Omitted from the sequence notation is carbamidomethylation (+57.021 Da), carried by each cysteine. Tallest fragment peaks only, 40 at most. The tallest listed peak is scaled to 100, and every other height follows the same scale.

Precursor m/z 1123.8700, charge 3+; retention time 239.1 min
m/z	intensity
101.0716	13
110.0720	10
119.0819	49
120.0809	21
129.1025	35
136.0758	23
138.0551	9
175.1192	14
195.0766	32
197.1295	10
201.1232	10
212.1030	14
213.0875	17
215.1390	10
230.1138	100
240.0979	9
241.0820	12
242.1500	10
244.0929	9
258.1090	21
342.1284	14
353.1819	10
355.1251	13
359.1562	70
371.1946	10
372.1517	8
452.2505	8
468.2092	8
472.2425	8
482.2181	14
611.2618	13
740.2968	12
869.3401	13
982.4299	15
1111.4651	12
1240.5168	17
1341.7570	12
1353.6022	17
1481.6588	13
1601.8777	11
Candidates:
  TQEIQENLLSLEETMKQLEELEEEFCR picked at isotope +1 90%
Molecular formula: C142H230N36O54S2 | Theoretical neutral mass: 3367.5800 Da | Explained intensity: 67% | Cleavages seen: 13 of 26 | Measured neutral mass: 3368.588 Da (M+1 peak) | Order not shown by the fragments: T1-Q2, Q5-K16, F25-C26
Identified fragments: 230.1138 -> b2; 359.1562 -> b3; 258.1090 -> internal QE; 120.0809 -> F immonium; 213.0875 -> b2-NH3; 1240.5168 -> y9; 1353.6022 -> y10; 982.4299 -> y7; 212.1030 -> b2-H2O; 482.2181 -> y3; 342.1284 -> b3-NH3; 175.1192 -> y1; 101.0716 -> Q immonium; 611.2618 -> y4; 869.3401 -> y6; 1481.6588 -> y11; 740.2968 -> y5; 1111.4651 -> y8; 353.1819 -> internal QEI-H2O; 242.1500 -> internal IQ; 371.1946 -> internal QEI; 201.1232 -> internal LS; 240.0979 -> internal QE-H2O; 244.0929 -> internal EN; 472.2425 -> b4; 372.1517 -> internal QEN

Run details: The origin of the sample is Homo sapiens. The sample: material: peripheral blood mononuclear cells; treatment: untreated control; extract: nuclear proteins; method: Q Exactive LC-MS/MS. Proteins were subjected to digestion with trypsin. Acquired with HCD fragmentation.